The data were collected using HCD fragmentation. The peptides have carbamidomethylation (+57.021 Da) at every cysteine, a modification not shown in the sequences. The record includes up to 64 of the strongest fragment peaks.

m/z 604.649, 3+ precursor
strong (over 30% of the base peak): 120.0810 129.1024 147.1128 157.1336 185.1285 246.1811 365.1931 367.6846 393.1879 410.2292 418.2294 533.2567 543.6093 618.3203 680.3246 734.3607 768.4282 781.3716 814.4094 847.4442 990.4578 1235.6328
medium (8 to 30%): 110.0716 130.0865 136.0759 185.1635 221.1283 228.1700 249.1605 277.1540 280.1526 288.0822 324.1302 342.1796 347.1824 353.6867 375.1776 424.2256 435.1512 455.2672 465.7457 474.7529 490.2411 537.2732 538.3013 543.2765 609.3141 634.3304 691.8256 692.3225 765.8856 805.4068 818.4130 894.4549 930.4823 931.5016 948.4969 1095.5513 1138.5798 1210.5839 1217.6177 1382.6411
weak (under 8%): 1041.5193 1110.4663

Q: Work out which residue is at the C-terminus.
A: K, lysine.

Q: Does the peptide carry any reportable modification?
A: Yes, the peptide is modified: deamidation on N13.

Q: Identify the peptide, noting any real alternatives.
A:
- LAPGTHPPFLTFN(deam)GDVK (confidence 0.99)

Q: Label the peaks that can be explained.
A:
246.1811  y2+
393.1879  int PGTH
533.2567  y5+
157.1336  a2+
814.4094  y15++
680.3246  y6+
781.3716  y7+
1235.6328  y11+
618.3203  y11++
185.1285  b2+
120.0810  Imm-F
418.2294  y4+
147.1128  y1+
129.1024  y1-H2O+
543.6093  y15+++ isotope
110.0716  Imm-H
894.4549  y8+
543.2765  y15+++
1138.5798  y10+
288.0822  int N(deam)GD
130.0865  y1-NH3+
490.2411  int PGTHP
435.1512  int FN(deam)GD
455.2672  int PPFL
765.8856  y14++
342.1796  int PPF
228.1700  y2-H2O+
280.1526  b6-H2O++
609.3141  y11-H2O++
1217.6177  y11-H2O+
805.4068  y15-H2O++
1041.5193  y9+